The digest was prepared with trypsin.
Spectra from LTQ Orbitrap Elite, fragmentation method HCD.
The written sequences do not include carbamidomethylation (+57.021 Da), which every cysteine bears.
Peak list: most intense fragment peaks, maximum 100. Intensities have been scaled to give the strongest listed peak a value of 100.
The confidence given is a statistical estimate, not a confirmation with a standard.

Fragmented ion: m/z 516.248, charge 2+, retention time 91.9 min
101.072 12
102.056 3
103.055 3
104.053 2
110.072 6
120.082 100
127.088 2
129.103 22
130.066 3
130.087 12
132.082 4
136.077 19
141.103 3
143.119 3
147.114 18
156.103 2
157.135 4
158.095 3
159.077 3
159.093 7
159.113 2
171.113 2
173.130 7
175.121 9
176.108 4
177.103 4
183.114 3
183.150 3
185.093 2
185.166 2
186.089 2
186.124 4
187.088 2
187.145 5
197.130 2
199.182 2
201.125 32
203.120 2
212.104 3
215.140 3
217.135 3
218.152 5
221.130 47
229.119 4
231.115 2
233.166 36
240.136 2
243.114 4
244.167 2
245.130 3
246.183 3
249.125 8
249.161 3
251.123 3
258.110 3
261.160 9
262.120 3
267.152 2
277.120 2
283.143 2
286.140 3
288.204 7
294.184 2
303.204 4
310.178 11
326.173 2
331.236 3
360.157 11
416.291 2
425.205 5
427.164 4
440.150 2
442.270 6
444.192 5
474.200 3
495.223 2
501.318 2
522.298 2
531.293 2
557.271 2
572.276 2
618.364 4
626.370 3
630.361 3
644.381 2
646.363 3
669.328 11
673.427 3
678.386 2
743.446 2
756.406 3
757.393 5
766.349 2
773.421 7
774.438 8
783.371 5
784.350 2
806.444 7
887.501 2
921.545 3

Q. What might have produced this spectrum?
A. TFNPFDYK
Estimated probability: 0.99
Other contenders: none

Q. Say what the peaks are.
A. y1 +K (147.114), y2 +Y (310.178), y3 +D (425.205), y4 +F (572.276), y5 +P (669.328), y6 +N (783.371), b2 +TF (249.125), y1-H2O (129.103), y1-NH3 (130.087), y6-NH3 (766.349), b2-H2O (231.115), a2 (221.130), int. PFD (360.157), int. NPFD (474.200), imm F (120.082), imm Y (136.077)

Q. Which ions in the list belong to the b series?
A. b2.